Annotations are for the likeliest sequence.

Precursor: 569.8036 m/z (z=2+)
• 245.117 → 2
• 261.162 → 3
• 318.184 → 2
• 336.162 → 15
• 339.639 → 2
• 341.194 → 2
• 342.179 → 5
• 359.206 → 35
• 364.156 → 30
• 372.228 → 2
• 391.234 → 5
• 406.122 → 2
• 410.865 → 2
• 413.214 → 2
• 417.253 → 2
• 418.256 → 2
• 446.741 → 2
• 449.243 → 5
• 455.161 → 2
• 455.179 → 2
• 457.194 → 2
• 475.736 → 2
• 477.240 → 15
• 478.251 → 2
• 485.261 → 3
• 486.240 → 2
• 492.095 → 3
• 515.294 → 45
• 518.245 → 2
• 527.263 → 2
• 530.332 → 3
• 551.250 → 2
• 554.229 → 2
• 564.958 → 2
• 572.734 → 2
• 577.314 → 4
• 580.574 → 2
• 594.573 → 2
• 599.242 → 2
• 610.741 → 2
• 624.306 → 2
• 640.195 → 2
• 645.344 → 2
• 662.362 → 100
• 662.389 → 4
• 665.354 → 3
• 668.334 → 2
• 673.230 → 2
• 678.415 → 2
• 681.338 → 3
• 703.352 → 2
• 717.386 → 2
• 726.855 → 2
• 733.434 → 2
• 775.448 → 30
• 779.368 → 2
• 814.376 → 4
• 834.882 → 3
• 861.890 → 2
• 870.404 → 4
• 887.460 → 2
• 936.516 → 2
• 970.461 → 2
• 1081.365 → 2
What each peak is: internal IF (261.162), internal IFG (318.184), a_3+ (336.162), y_3-H2O+ (341.194), y_3-NH3+ (342.179), y_3+ (359.206), b_3+ (364.156), internal IFGV (417.253), a_4+ (449.243), b_4+ (477.240), y_5+ (515.294), b_5+ (624.306), y_6-NH3+ (645.344), y_6+ (662.362), b_6+ (681.338), y_7+ (775.448)
Candidate: C[+47.9847]VLIFGVPSR [uncertain, 50%]
Observed mass: 1137.593 Da

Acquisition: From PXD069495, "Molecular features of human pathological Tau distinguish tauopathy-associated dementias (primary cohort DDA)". Source species: Homo sapiens. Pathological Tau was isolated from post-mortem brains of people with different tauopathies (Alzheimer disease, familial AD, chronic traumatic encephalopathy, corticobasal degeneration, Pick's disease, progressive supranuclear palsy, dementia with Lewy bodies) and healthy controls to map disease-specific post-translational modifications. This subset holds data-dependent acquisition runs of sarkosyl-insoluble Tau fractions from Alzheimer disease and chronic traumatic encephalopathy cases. Recorded for this sample: material: cerebral cortex; clinical group: Alzheimer disease; extract: sarkosyl-insoluble fraction. Proteolysis: trypsin. What were the spectra measured on? timsTOF Pro.